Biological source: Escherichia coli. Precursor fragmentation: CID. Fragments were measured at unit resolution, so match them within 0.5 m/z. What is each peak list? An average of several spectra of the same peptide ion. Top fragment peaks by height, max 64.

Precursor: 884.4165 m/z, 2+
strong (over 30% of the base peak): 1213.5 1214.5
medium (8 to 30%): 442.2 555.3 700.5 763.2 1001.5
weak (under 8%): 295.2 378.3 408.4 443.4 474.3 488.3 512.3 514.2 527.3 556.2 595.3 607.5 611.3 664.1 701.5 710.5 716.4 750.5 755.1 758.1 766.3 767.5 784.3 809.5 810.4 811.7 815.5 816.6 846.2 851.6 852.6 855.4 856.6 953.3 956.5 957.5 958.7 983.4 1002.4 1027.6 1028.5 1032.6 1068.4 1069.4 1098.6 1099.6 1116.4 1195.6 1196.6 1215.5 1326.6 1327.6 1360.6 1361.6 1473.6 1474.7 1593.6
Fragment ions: {"y4+": 488.3, "y6+ +PD": 700.5, "y7+ +D": 815.5, "y7++": 408.4, "y9+ +GE": 1001.5, "y11+ +PD": 1213.5, "y11++": 607.5, "y12+ +L": 1326.6, "y12++": 664.1, "y13+ +F": 1473.6, "b2+ +FM(+15.99)": 295.2, "b3+ +F": 442.2, "b4+ +L": 555.3, "b6+ +PD": 767.5, "b9+ +GED": 1068.4, "y10-H2O+": 1098.6, "y11-H2O+": 1195.6, "a4+": 527.3, "b3+ M+1": 443.4, "b4+ M+1": 556.2, "y6+ M+1": 701.5, "y7+ M+1": 816.6, "y9+ M+1": 1002.4, "b9+ M+1": 1069.4, "y11+ M+1": 1214.5, "y12+ M+1": 1327.6, "y13+ M+1": 1474.7}
Candidate: FM(+15.99)FLPDGEDPDTLVR
Chance of being right: 0.99
Mods: oxidation on M2 | Chemical formula: C79H118N18O26S | Matched intensity: 73% | Protein match: DNA primase (dnaG, P0ABS5) | Protein positions: 337-351 | Taxon: Escherichia coli | Residues whose order the peaks leave open: F1-M2, P5-D6, G7-E8, P10-D11, T12-R15